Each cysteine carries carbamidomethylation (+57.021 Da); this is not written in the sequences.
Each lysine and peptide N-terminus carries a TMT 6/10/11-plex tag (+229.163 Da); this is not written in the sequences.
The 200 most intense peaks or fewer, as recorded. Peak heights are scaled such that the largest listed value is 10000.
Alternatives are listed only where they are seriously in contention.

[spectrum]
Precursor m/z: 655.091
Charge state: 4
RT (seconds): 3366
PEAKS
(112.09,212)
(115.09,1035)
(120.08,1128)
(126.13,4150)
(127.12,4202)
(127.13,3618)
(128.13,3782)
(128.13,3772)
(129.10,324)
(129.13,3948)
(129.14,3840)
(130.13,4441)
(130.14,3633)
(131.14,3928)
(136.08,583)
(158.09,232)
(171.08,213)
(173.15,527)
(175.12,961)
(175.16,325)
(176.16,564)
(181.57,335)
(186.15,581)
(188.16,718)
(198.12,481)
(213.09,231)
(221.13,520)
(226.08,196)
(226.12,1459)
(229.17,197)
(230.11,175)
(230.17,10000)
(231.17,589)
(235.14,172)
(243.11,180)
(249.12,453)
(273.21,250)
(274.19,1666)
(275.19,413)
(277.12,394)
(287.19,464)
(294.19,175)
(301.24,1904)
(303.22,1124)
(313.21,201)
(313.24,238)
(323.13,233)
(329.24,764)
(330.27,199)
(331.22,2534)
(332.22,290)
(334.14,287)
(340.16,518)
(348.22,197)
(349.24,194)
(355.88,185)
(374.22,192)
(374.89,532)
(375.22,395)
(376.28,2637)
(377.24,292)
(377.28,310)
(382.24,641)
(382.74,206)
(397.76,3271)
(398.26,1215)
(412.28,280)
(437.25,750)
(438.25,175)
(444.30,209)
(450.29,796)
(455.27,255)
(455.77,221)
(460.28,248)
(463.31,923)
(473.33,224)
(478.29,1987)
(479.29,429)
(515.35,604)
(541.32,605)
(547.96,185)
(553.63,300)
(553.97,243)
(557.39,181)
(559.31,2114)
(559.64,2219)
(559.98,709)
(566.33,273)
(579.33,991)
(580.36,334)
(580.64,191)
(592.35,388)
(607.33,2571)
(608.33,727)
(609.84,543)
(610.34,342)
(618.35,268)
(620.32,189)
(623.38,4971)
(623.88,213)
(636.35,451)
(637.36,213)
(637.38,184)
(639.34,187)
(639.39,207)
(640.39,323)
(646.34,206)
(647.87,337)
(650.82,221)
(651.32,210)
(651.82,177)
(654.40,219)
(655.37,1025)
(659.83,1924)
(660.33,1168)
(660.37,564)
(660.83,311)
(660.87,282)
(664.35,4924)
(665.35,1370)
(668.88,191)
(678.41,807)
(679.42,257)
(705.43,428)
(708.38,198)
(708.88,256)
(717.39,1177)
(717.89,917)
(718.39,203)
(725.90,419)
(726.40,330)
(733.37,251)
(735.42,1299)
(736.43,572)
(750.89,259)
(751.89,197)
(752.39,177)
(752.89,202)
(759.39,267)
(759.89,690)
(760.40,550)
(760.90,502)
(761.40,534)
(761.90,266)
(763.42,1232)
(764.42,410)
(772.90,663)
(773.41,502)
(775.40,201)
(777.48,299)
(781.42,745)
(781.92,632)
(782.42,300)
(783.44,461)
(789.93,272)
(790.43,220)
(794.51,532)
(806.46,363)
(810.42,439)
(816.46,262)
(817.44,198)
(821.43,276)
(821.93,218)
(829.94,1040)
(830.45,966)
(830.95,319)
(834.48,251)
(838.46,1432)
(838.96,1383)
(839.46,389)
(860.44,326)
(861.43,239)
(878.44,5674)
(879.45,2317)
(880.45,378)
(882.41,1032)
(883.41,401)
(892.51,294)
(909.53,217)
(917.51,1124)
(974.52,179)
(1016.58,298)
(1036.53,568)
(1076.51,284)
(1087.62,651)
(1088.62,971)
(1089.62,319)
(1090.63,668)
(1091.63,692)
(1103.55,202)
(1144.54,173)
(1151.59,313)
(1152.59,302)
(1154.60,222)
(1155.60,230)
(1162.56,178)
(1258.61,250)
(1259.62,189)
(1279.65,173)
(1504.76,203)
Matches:
* TFEGVDPQNTSM[+15.9949]RDVYRK (0.99)
Formula: C107[13C]8H183N29[15N]2O36S
Explained intensity: 57%
Bonds covered: 12 of 17
Fragment matches: intact tag at 230.17, b6 at 878.44, b4 at 664.35, tag reporter at 130.13, tag reporter at 127.12, tag reporter at 126.13, tag reporter at 129.13, tag reporter at 131.14, tag reporter at 129.14, tag reporter at 128.13, tag reporter at 128.13, tag reporter at 130.14, tag reporter at 127.13, y4^2 at 397.76, y1 at 376.28, b3 at 607.33, b1 at 331.22, b6 M+1 at 879.45, b2 at 478.29, b4 M+1 at 665.35, a5 at 735.42, b5 at 763.42, y4^2 M+1 at 398.26, imm(F) at 120.08, a1 at 303.22, a3 at 579.33, y3-17 at 678.41, a2 at 450.29, b3 M+1 at 608.33, y2-17 at 515.35, intact tag M+1 at 231.17, imm(Y) at 136.08, a5 M+1 at 736.43, y4 at 794.51, PQN internal at 340.16, a4 at 636.35, b2 M+1 at 479.29, b5 M+1 at 764.42, b6 M+2 at 880.45, b6-18 at 860.44, y1 M+1 at 377.28, y4-17 at 777.48, y5-17 at 892.51, b1 M+1 at 332.22, FEG internal at 334.14, y3-17 M+1 at 679.42, y5^2 at 455.27, b2-18 at 460.28, y5^2 M+1 at 455.77, y5 at 909.53, a4 M+1 at 637.36, imm(R-17) at 112.09, b4-18 at 646.34, b8 at 1103.55, y3^2 at 348.22, y12^3 at 580.64, y6^3 at 355.88

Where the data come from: Taxonomy: Mus musculus. The sample: strain: C57BL/6J background; material: hippocampus; time: postnatal day 20; extract: total proteome (phospho-enrichment flow-through), high-pH reversed-phase fraction; tmt mix: 5 control and 5 Ndr1/2 double knockout hippocampi; fraction: high-pH fraction 4. The proteins had been digested by trypsin. The spectra come from Orbitrap Eclipse, and fragmentation was by HCD.